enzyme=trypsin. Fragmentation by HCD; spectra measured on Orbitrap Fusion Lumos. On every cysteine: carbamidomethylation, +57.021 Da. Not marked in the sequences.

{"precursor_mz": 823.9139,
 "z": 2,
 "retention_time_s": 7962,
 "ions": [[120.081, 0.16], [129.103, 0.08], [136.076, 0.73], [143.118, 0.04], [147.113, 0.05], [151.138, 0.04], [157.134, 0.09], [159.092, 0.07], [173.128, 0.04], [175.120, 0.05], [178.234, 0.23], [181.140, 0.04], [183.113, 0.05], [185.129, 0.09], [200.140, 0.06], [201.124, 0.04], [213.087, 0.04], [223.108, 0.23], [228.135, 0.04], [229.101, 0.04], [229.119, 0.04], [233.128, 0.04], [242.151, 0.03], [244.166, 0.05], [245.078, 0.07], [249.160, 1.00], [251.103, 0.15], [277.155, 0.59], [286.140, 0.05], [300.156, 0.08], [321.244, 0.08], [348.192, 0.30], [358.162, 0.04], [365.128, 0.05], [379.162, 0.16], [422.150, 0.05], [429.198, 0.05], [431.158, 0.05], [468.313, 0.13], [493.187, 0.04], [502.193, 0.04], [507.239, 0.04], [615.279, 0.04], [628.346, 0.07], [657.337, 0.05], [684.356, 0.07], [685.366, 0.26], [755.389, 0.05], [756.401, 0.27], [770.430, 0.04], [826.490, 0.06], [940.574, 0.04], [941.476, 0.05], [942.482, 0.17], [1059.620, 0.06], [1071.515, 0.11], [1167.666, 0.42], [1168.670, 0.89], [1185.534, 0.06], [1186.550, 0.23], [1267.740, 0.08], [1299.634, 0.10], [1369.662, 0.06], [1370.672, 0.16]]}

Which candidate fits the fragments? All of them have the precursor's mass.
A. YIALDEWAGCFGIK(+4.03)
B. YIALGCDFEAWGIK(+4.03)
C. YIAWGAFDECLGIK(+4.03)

YIALDEWAGCFGIK(+4.03), choice A.

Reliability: very strong
Fragment annotation: 120.081: F immonium, 136.076: Y immonium, 151.138: y1, 157.134: IA-28 internal, 159.092: W immonium, 185.129: IA internal, 201.124: LD-28 internal, 229.119: LD internal, 245.078: DE internal, 249.160: a2, 277.155: b2, 300.156: ALD internal, 321.244: y3, 348.192: b3, 358.162: LDE internal, 365.128: GCF internal, 422.150: GCFG internal, 429.198: ALDE internal, 431.158: DEW internal, 468.313: y4, 502.193: DEWA internal, 628.346: y5, 685.366: y6, 756.401: y7, 942.482: y8, 1071.515: y9, 1186.550: y10, 1299.634: y11, 1370.672: y12